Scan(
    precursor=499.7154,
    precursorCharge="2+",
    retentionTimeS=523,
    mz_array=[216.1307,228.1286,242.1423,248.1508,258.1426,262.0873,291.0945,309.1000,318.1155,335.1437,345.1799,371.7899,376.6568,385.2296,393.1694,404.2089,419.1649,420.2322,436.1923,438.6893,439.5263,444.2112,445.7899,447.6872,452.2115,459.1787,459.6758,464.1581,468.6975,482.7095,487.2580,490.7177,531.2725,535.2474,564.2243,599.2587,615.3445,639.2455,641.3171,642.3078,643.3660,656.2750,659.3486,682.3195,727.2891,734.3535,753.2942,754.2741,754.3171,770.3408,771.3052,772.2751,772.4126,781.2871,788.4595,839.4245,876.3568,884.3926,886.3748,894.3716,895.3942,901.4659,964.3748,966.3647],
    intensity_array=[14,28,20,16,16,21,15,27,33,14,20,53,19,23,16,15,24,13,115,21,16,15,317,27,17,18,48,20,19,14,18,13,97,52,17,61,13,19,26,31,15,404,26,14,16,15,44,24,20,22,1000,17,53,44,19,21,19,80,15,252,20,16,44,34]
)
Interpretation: NLDGYTC[Carbamidomethyl]R
How sure: confident
Close rivals: n/a
Modifications: carbamidomethylation on C7; Molecular formula: C40H63N13O15S; Mass error: -12.5 ppm; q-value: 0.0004; Measured neutral mass: 997.416 Da; Residues whose order the peaks leave open: C7-R8
Matched peaks: 771.3052 = y6+, 656.2750 = y5+, 436.1923 = y3+, 884.3926 = y7+, 599.2587 = y4+, 753.2942 = y6-H2O+, 318.1155 = y2-NH3+, 228.1286 = b2+, 419.1649 = y3-NH3+, 754.2741 = y6-NH3+, 639.2455 = y5-NH3+, 335.1437 = y2+, 490.7177 = prec-H2O++

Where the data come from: Protein digestion was performed with trypsin.